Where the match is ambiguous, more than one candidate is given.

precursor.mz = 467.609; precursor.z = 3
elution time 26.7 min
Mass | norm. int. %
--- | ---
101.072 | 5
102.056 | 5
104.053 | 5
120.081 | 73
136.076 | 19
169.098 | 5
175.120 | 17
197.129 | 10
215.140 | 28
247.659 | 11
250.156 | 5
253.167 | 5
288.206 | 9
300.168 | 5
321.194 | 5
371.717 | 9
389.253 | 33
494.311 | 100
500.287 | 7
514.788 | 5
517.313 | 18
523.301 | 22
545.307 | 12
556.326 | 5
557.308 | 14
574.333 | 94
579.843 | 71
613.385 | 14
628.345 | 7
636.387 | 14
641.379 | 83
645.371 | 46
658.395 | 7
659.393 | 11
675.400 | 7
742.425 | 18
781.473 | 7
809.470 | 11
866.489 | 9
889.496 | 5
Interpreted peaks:
| m/z | ion |
|---|---|
| 175.120 | y1 +R |
| 288.206 | y2 +L |
| 389.253 | y3 +T |
| 517.313 | y4 +Q |
| 574.333 | y5 +G |
| 645.371 | y6 +A |
| 742.425 | y7 +P |
| 371.717 | y7^2+ |
| 889.496 | y8 +F |
| 523.301 | y9^2+ +R |
| 579.843 | y10^2+ +L |
| 636.387 | y11^2+ +L |
| 659.393 | b5 |
| 557.308 | b10^2+ |
| 500.287 | y4-NH3 |
| 250.156 | y4-H2O^2+ |
| 556.326 | y5-H2O |
| 628.345 | y6-NH3 |
| 514.788 | y9-NH3^2+ |
| 494.311 | b4-H2O |
| 247.659 | b4-H2O^2+ |
| 641.379 | b5-H2O |
| 321.194 | b5-H2O^2+ |
| 809.470 | b7-H2O |
| 866.489 | b8-H2O |
| 102.056 | a1 |
| 215.140 | a2 |
| 169.098 | internal PA |
| 101.072 | imm Q |
| 120.081 | imm F |
Peptide candidates:
- ELLRFPAGQTLR (secure)
Theoretical neutral mass: 1399.7936 Da; Share of listed intensity explained: 89%; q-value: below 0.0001; Protein match: DNA mismatch repair protein MutL (mutL, Q72ET5); Position in protein: 207-218; Species: Nitratidesulfovibrio vulgaris; Order taken from the database: none

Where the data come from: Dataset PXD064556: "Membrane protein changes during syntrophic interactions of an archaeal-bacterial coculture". Species listed for the study: Nitratidesulfovibrio vulgaris str. Hildenborough and Methanococcus maripaludis S2. The sample: material: whole cells; medium: CCMA medium, anaerobic, 37 °C; time: stationary phase. Proteolytic enzyme: trypsin. Setup: Orbitrap Exploris 480, HCD.